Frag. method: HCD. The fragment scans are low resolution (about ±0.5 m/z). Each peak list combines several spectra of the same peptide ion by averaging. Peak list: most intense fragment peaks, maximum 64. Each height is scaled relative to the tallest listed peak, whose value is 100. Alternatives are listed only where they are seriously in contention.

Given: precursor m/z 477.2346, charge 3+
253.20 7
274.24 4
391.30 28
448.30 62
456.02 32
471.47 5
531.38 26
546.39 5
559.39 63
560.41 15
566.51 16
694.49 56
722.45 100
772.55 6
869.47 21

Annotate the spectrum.
448.30 is y(4), 391.30 is b(3), 559.39 is b(5), 722.45 is b(6), 869.47 is b(7), 531.38 is a(5), 560.41 is b(5) 13C

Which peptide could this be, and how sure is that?
SFRPAYM[+15.9949]LTDGR
Confidence in the match: secure
Competing matches: none

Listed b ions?
b3, b5, b6 and b7.

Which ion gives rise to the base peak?
m/z 722.45 is due to b(6), that is, the first 6 residues (SFRPAY), charge 1+.